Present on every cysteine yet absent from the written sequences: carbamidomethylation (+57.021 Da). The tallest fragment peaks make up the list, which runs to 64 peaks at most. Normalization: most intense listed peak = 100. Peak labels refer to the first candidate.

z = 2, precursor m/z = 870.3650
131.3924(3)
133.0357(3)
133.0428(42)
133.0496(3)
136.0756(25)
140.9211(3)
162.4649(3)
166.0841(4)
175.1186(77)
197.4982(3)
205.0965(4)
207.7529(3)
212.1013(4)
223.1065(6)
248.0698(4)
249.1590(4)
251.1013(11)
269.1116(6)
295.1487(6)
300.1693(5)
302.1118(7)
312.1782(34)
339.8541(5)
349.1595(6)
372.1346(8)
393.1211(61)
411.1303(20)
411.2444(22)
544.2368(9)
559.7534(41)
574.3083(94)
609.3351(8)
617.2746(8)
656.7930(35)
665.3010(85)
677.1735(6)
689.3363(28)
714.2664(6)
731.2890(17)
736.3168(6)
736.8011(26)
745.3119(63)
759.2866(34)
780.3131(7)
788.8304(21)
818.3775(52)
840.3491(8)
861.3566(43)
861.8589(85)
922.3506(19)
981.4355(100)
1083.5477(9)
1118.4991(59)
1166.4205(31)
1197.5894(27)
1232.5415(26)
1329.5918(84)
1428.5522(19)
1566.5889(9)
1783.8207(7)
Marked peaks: 175.1186: y1 | 312.1782: y2 | 411.2444: y3 | 574.3083: y4 | 689.3363: y5 | 818.3775: y6 | 981.4355: y7 | 1118.4991: y8 | 559.7534: y8^2 | 1232.5415: y9 | 1329.5918: y10 | 665.3010: y10^2 | 745.3119: y11^2 | 788.8304: y12^2 | 251.1013: b2 | 411.1303: b3 | 759.2866: b6 | 922.3506: b7 | 1166.4205: b9 | 1428.5522: b11 | 295.1487: y2-NH3 | 656.7930: y10-NH3^2 | 736.3168: y11-H2O^2 | 736.8011: y11-NH3^2 | 780.3131: y12-NH3^2 | 393.1211: b3-H2O | 223.1065: a2 | 731.2890: a6 | 861.3566: parent-H2O^2 | 861.8589: parent-NH3^2 | 212.1013: int PN | 248.0698: int SC | 349.1595: int PNH | 372.1346: int CPN | 133.0428: immonium C(cam) | 136.0756: immonium Y
Peptide call: YSCPNHYEDYVHR
Reliability: 0.99
Also possible: none
Modified residues: only the fixed ones; Elemental formula: C76H102N22O24S; Mass error: -0.2 ppm; Explained intensity: 89%; Species: Homo sapiens; Order not fixed by the main ion series: none

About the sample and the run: In terms of species, the sample is from Homo sapiens. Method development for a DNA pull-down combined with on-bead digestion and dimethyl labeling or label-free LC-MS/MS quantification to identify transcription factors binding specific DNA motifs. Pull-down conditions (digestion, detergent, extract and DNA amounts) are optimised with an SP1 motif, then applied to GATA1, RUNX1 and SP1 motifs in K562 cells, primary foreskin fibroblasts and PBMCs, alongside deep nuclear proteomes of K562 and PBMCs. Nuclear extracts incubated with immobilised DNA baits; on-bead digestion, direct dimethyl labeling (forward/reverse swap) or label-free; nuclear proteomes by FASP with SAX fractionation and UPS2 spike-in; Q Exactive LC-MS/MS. Fragmentation was carried out by HCD.